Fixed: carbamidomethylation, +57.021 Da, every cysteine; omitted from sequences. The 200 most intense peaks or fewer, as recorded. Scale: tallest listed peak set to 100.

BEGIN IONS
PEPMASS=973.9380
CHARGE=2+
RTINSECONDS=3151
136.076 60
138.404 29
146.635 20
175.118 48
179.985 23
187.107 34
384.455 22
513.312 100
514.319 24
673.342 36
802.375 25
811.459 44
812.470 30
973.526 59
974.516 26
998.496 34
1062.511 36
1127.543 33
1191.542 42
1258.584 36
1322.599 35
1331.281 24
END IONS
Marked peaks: {"136.076": "Imm-Y", "175.118": "y1", "187.107": "b2", "513.312": "y4", "514.319": "y4 M+1", "673.342": "y5", "802.375": "y6", "1062.511": "y8", "1127.543": "y9-CH4SO", "1191.542": "y9", "1258.584": "y10-CH4SO", "1322.599": "y10"}
Sequences that fit:
#1 SVYSSTMELM[Oxidation]ECPQIR - almost certain
Modifications: oxidation on M10
Chemical formula: C80H131N21O29S3
Calculated monoisotopic mass: 1945.8584 Da
Error: +1.6 ppm
Explained intensity: 62%
Cleavages seen: 8 of 15
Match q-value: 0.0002
Protein's organism: Aspergillus brasiliensis
Neutral mass: 1945.861 Da

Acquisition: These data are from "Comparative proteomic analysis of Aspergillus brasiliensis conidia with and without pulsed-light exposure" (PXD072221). This sample is of Aspergillus brasiliensis CBS 101740 origin. The protease used was trypsin. The spectra were recorded on Q Exactive HF.